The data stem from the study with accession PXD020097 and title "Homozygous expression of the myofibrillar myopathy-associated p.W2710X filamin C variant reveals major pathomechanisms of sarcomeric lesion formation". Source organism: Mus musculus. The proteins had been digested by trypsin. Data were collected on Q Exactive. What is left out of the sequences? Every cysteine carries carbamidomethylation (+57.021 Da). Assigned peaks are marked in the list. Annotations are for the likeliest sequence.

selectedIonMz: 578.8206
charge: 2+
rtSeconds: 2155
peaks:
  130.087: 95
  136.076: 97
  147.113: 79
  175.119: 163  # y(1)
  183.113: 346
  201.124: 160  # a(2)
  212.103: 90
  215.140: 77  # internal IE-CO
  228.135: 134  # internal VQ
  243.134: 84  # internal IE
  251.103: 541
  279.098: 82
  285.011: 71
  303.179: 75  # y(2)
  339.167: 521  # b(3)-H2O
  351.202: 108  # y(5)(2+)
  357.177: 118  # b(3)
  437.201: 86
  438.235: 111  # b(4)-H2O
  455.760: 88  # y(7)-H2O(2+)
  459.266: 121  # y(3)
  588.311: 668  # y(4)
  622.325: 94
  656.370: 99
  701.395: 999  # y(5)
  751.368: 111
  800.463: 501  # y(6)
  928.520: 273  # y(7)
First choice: EVQVIEK(fo)QR [90%]
Modified residues: formylation on K7
Chemical formula: C49H85N15O17
Calculated monoisotopic mass: 1155.6248 Da
Precursor mass error: +1.6 ppm
Matched intensity: 70%
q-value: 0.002
Source protein: Titin (Ttn, A2ASS6)
Residues: 3161-3169
Taxon: Mus musculus
Order not fixed by the main ion series: E1-V2